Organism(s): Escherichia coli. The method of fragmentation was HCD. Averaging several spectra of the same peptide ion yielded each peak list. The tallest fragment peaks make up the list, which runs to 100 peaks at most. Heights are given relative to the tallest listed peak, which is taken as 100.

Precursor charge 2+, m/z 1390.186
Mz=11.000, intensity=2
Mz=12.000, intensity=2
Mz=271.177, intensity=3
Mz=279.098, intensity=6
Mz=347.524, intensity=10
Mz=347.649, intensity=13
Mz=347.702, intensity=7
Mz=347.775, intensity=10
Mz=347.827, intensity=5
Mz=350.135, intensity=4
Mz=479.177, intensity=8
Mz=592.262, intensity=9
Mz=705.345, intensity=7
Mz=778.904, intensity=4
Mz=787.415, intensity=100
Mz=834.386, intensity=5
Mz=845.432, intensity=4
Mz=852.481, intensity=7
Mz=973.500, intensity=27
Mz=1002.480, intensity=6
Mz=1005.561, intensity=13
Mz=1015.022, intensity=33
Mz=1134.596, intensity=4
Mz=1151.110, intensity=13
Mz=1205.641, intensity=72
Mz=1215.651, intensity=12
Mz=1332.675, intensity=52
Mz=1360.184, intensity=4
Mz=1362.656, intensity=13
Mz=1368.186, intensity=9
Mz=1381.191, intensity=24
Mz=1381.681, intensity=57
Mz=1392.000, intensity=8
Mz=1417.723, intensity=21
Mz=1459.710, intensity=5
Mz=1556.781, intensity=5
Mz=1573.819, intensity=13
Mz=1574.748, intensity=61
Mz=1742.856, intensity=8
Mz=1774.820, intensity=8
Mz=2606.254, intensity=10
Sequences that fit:
#1 DYAELLESVADRPDAEMLQTMLLR: 99%
Modified residues: none | Monoisotopic mass: 2778.3568 Da | From protein: Ribonuclease R (rnr, P21499) | Species: Escherichia coli | Residues the ladder does not order: S8-D11, M17-R24
Identified fragments:
| m/z | ion |
|---|---|
| 1005.561 | y8 |
| 1134.596 | y9 |
| 1205.641 | y10 |
| 1417.723 | y12 |
| 1573.819 | y13 |
| 787.415 | y13^2 |
| 973.500 | y17^2 |
| 1151.110 | y20^2 |
| 1332.675 | y23^2 |
| 279.098 | b2 |
| 350.135 | b3 |
| 479.177 | b4 |
| 592.262 | b5 |
| 705.345 | b6 |
| 834.386 | b7 |
| 1362.656 | b12 |
| 1459.710 | b13 |
| 1574.748 | b14 |
| 1774.820 | b16 |
| 271.177 | y2-NH3 |
| 778.904 | y13-NH3^2 |
| 1742.856 | y15-NH3 |
| 1002.480 | b9-H2O |
| 1381.191 | precursor-H2O^2 |
| 1381.681 | precursor-NH3^2 |